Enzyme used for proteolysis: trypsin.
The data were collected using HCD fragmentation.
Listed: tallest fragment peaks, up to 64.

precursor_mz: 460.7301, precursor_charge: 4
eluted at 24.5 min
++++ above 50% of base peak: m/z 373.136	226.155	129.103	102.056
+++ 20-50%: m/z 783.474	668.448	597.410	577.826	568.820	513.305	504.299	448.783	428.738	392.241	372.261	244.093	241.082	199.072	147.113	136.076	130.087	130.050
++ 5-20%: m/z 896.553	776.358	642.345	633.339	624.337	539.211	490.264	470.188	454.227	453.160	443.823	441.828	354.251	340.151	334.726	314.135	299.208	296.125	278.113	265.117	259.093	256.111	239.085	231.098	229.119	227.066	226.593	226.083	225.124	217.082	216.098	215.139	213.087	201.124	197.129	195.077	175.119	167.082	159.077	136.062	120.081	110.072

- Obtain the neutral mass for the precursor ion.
  1838.891 Da, i.e. (m/z − 1.00728) × 4.

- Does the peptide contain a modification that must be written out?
  No modifications to list.

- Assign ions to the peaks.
  147.113 [y1] | 372.261 [y3] | 597.410 [y5] | 299.208 [y5++] | 668.448 [y6] | 334.726 [y6++] | 783.474 [y7] | 392.241 [y7++] | 896.553 [y8] | 448.783 [y8++] | 513.305 [y9++] | 577.826 [y10++] | 642.345 [y11++] | 244.093 [b2] | 373.136 [b3] | 470.188 [b4] | 129.103 [y1-H2O] | 130.087 [y1-NH3] | 354.251 [y3-H2O] | 504.299 [y9-H2O++] | 568.820 [y10-H2O++] | 633.339 [y11-H2O++] | 226.083 [b2-H2O] | 227.066 [b2-NH3] | 453.160 [b4-NH3] | 539.211 [b5-H2O] | 216.098 [a2] | 199.072 [int. SE-H2O] | 201.124 [int. ID-CO] | 217.082 [int. SE] | 226.155 [int. PK] | 229.119 [int. ID] | 231.098 [int. EE-CO] | 241.082 [int. EE-H2O] | 259.093 [int. EE] | 296.125 [int. EPS-H2O] | 314.135 [int. EPS] | 102.056 [imm(E)]

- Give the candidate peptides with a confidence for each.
  NEEPSEEEIDAPKPKK 99%

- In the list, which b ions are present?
  b2, b3 and b4.

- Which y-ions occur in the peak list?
  y1, y3, y5, y6, y7, y8, y9, y10 and y11.

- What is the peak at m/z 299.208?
  m/z 299.208 represents y5++, namely the last 5 residues (PKPKK), charge 2+.